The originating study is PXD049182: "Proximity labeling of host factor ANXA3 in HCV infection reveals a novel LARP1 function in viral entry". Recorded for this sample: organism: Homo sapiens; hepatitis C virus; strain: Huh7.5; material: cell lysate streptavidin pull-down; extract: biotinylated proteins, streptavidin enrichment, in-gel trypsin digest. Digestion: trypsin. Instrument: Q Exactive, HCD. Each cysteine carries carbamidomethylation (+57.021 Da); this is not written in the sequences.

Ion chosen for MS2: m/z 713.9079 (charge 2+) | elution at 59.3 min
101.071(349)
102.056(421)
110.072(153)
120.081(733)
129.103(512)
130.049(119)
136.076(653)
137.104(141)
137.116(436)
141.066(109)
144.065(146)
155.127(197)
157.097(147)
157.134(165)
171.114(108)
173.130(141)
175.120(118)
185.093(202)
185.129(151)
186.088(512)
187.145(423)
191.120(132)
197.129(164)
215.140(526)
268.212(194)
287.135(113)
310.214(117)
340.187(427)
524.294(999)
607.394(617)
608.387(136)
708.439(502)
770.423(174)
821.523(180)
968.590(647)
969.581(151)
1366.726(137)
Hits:
* ANTTAFLTPLEIK(+8) 99%
Molecular formula: C59[13C]6H107N13[15N]2O20
Mass error: +3.8 ppm
Intensity explained: 45%
Bond coverage: 8 of 12
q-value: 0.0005
Observed mass: 1425.801 Da
Order not shown by the fragments: A1-N2, T4-A5, P9-E11
Explained peaks: imm F = 120.081 | y8 = 968.590 | y5 = 607.394 | b2 = 186.088 | y6 = 708.439 | y1-H2O = 137.116 | int. PLE = 340.187 | imm E = 102.056 | y1 = 155.127 | y2 = 268.212 | y7 = 821.523 | b3 = 287.135